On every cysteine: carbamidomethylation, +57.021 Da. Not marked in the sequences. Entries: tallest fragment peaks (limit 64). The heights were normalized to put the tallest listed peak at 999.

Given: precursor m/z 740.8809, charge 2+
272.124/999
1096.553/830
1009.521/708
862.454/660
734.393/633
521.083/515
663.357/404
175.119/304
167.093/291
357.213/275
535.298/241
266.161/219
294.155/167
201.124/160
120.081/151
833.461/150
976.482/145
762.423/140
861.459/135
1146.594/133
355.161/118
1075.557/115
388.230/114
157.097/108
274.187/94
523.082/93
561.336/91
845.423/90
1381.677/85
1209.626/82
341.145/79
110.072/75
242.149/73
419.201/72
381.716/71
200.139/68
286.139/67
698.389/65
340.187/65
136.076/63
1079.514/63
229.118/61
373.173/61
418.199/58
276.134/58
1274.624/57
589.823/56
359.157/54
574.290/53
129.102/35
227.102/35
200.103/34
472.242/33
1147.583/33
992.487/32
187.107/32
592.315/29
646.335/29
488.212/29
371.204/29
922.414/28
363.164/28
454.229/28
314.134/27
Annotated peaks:
mz,ion
175.119,y1
274.187,y2
388.230,y3
535.298,y4
663.357,y5
734.393,y6
862.454,y7
1009.521,y8
1096.553,y9
1381.677,y12
157.097,b2
272.124,b3
472.242,b5
371.204,y3-NH3
646.335,y5-NH3
845.423,y7-NH3
992.487,y8-NH3
454.229,b5-H2O
129.102,a2
200.103,int QA
201.124,int LS
229.118,int DL
276.134,int FQ
286.139,int GDL
363.164,int SFQ
373.173,int GDLS
120.081,imm F
Peptide call: VGDLSFQAQFNVR
Estimated confidence: very high, 99%
Monoisotopic mass: 1479.7470 Da
Error: +0.1 ppm
Explained intensity: 61%
Bonds covered: 12 of 12
Order taken from the database: none

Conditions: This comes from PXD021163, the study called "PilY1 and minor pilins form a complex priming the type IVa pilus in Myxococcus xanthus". In terms of species, the sample is from Myxococcus xanthus DK 1622. Recorded for this sample: strain: DK1622 derivative. Digest: trypsin. Note that the instrument was Q Exactive.